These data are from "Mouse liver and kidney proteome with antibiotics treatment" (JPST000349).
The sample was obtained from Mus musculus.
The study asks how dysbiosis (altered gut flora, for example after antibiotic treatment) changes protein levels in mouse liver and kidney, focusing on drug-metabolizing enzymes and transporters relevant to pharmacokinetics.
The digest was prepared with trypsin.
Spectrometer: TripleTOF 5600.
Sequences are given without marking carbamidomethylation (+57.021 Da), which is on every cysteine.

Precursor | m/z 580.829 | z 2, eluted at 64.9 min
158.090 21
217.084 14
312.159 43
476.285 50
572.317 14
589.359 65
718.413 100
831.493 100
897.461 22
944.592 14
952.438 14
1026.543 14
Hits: {"ESILELITSR": "99%"}
Elemental formula: C50H89N13O18
Calculated mass: 1159.6449 Da
Intensity explained: 89%
Bonds covered: 5 of 9
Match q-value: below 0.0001
Order not fixed by the main ion series: E1-S2, I7-R10
Fragment ions: 831.493 is y7; 718.413 is y6; 589.359 is y5; 476.285 is y4; 312.159 is b3-H2O; 158.090 is y1-NH3; 217.084 is b2; 572.317 is prec-NH3++; 944.592 is y8